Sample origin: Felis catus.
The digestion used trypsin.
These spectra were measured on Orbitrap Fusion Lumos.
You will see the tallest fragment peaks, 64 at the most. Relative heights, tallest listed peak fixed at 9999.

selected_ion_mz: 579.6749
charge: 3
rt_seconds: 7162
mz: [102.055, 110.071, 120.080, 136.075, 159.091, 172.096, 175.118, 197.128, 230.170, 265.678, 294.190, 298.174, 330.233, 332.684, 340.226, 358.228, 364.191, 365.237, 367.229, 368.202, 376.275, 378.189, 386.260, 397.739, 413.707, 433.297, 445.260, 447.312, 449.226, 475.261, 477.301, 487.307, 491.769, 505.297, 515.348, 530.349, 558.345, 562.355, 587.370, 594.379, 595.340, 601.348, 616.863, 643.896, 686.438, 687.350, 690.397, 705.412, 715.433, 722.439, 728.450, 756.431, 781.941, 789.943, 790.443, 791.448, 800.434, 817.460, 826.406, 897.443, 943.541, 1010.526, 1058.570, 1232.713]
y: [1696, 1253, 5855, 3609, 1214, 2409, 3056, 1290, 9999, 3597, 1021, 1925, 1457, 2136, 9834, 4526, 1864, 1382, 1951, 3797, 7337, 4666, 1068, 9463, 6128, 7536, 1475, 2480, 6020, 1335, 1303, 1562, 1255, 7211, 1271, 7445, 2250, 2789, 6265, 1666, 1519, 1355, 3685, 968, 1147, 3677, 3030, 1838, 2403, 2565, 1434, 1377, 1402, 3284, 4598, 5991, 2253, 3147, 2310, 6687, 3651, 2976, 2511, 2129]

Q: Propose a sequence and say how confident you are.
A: [TMT6plex]-QFPILDDFK[TMT6plex]R
How sure: 99%

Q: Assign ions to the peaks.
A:
| m/z | ion |
|---|---|
| 175.118 | y1+ |
| 340.226 | y3++ |
| 397.739 | y4++ |
| 1232.713 | y8+ |
| 616.863 | y8++ |
| 690.397 | y9++ |
| 358.228 | b1+ |
| 505.297 | b2+ |
| 715.433 | b4+ |
| 943.541 | b6+ |
| 1058.570 | b7+ |
| 515.348 | y2-NH3+ |
| 330.233 | a1+ |
| 477.301 | a2+ |
| 120.080 | F immonium |
| 230.170 | intact tag |

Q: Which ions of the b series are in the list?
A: b1, b2, b4, b6 and b7.

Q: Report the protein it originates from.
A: Serpin domain-containing protein (SERPIND1, A0ABI8AET7), residues 226 to 235.